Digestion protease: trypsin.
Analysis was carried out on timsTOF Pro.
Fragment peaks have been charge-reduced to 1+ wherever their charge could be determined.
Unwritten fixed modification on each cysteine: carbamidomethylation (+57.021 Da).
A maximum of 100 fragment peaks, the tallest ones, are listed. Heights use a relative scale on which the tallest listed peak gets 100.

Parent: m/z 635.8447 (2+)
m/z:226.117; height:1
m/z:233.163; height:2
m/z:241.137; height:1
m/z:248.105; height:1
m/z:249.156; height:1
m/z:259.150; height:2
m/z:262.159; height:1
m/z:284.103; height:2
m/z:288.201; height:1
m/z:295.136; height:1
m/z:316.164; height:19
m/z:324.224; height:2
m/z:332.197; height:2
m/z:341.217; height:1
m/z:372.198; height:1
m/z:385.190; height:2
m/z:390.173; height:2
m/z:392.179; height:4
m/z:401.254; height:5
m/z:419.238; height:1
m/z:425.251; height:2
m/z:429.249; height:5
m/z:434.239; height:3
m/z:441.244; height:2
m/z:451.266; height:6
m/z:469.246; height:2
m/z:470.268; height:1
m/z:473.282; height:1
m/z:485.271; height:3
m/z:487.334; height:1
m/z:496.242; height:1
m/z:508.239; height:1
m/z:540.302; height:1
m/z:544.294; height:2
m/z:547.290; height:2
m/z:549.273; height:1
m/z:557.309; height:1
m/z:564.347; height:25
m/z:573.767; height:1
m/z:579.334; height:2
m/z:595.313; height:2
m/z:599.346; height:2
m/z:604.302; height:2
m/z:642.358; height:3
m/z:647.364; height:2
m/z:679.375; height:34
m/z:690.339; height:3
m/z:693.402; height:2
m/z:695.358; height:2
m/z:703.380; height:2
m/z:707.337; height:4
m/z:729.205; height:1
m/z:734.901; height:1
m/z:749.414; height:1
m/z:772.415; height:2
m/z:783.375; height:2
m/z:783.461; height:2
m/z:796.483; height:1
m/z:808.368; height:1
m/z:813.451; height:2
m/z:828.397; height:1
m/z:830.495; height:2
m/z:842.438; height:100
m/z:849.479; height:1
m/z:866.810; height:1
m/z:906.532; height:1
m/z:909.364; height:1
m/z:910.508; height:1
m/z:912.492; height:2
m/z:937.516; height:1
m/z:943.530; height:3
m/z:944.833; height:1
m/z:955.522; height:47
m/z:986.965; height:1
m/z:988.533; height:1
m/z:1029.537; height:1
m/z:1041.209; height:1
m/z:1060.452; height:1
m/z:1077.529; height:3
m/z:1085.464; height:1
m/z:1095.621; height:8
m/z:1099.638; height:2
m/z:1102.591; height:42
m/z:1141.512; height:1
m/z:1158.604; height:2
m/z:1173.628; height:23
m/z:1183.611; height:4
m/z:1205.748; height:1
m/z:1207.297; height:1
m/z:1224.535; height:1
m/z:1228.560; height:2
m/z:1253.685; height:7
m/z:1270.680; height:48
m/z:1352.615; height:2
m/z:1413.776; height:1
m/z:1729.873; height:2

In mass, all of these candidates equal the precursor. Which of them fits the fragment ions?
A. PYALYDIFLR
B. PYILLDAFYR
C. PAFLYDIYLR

C, that is, PAFLYDIYLR. Count of matched b and y ions: 4 for A, 1 for B and 11 for C.

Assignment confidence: 99%
Fragment annotation: 842.438 [y6]; 1270.680 [parent]; 955.522 [y7]; 1102.591 [y8]; 679.375 [y5]; 564.347 [y4]; 1173.628 [y9]; 316.164 [b3]; 451.266 [y3]; 429.249 [b4]; 401.254 [a4]; 392.179 [internal LYD]; 707.337 [b6]; 434.239 [y3-NH3]; 332.197 [internal AFL]; 937.516 [y7-H2O]; 288.201 [y2]